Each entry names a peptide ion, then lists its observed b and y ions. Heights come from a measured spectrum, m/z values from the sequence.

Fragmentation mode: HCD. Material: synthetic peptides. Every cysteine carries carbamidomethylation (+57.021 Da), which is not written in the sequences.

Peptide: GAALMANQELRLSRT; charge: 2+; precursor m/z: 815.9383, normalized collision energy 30
129.066 6 b2
200.103 71 b3
276.167 6 y2
313.187 59 b4
363.199 18 y3
444.228 24 b5
476.283 29 y4
515.265 12 b6
558.810 6 y9++
594.328 12 y10++
659.848 12 y11++
716.390 18 y12++
745.468 29 y6
751.909 12 y13++
756.409 100 b14++
1155.594 12 b11
1268.678 6 b12

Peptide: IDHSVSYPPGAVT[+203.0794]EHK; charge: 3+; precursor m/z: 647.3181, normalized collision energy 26
147.113 3 y1
284.172 11 y2
366.177 25 b3
450.217 12 b8++
453.209 24 b4
552.278 32 b5
639.310 28 b6
802.373 100 b7

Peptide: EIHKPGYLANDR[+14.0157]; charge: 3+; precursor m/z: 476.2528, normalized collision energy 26
189.135 16 y1
243.134 5 b2
245.124 2 y4++
301.666 8 y5++
304.162 5 y2
380.193 6 b3
383.198 2 y6++
413.216 2 b7++
418.204 33 y3
460.235 19 y8++
469.758 8 b8++
489.242 100 y4
505.277 1 b9++
524.283 43 y9++
592.812 56 y10++
602.326 34 y5
619.812 3 b11++
649.354 2 y11++
765.389 4 y6
822.410 5 y7
825.425 4 b7
919.463 47 y8

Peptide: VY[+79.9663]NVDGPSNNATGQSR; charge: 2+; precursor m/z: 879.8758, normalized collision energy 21
175.119 8 y1
262.151 19 y2
343.105 23 b2
390.210 6 y3
447.231 32 y4
457.148 37 b3
548.279 32 y5
556.217 76 b4
619.316 15 y6
671.244 88 b5
708.827 21 y14++
728.265 22 b6
733.359 21 y7
830.342 6 y15++
847.402 14 y8
912.350 6 b8
934.434 3 y9
1026.393 11 b9
1031.486 43 y10
1088.508 100 y11
1140.436 9 b10
1203.535 87 y12
1211.473 17 b11
1302.603 13 y13
1312.521 10 b12
1416.646 14 y14
1497.601 8 b14
1584.633 3 b15

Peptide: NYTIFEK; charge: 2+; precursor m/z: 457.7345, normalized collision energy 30
147.113 34 y1
276.155 26 y2
278.114 12 b2
379.161 3 b3
423.224 79 y3
536.308 50 y4
637.356 100 y5
800.419 14 y6

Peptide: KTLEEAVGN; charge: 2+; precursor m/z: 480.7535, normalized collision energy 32
133.061 100 y1
190.082 93 y2
230.150 7 b2
289.151 9 y3
343.234 5 b3
360.188 3 y4
472.277 12 b4
601.319 23 b5
672.356 66 b6
771.425 28 b7
828.446 12 b8

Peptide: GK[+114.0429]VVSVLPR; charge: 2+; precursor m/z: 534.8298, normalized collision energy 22
175.119 3 y1
272.172 41 y2
300.167 46 b2
385.256 31 y3
399.235 64 b3
484.324 13 y4
498.303 40 b4
506.319 15 y8++
571.356 67 y5
585.336 8 b5
670.425 97 y6
684.404 17 b6
769.493 100 y7
797.488 31 b7
894.541 1 b8

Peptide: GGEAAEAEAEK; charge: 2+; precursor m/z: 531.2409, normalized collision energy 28
115.050 23 b2
147.113 6 y1
244.093 45 b3
276.155 6 y2
315.130 28 b4
347.193 14 y3
374.180 4 y7++
386.167 12 b5
409.698 2 y8++
474.219 1 y9++
476.235 13 y4
515.210 5 b6
547.272 42 y5
586.247 2 b7
676.315 68 y6
715.289 1 b8
747.352 100 y7
786.326 1 b9
818.389 68 y8
947.432 4 y9

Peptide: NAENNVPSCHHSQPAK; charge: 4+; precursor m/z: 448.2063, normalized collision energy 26
147.113 3 y1
186.087 4 b2
315.130 3 b3
315.203 8 y3
383.514 8 y10+++
402.709 2 y7++
429.173 5 b4
482.725 3 y8++
526.241 4 y9++
530.293 3 y5
543.216 28 b5
574.767 100 y10++
667.352 4 y6
804.411 3 y7
1051.474 1 y9

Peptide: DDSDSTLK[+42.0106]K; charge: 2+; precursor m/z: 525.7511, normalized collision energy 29
147.113 50 y1
231.061 100 b2
317.218 55 y2
318.093 14 b3
410.724 5 y7++
430.302 36 y3
433.120 10 b4
468.238 2 y8++
520.152 5 b5
531.350 38 y4
618.382 91 y5
621.200 2 b6
733.409 52 y6
734.284 1 b7
820.441 97 y7
935.468 3 y8

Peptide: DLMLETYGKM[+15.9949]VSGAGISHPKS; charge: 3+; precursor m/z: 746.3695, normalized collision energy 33
106.050 6 y1
229.118 100 b2
234.145 9 y2
331.198 52 y3
360.159 60 b3
363.201 3 y7++
427.230 5 y9++
468.257 11 y4
470.746 3 y10++
473.243 11 b4
555.289 18 y5
599.778 4 b10++
657.845 6 y13++
686.356 21 y14++
703.333 6 b6
725.394 34 y7
767.888 15 y15++
796.431 9 y8
818.412 25 y16++
853.453 36 y9
866.396 7 b7
882.933 27 y17++
939.475 34 y18++
940.485 41 y10
1004.995 15 y19++
1039.553 13 y11
1051.513 5 b9
1186.589 6 y12
1198.548 6 b10

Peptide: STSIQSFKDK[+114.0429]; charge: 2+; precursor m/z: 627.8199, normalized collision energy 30
189.087 24 b2
261.156 23 y1
276.119 21 b3
376.183 16 y2
389.203 9 b4
433.722 8 y6++
490.264 5 y7++
504.278 25 y3
517.262 7 b5
651.346 41 y4
738.378 100 y5
866.437 67 y6
979.521 24 y7
994.484 9 b9
1066.553 31 y8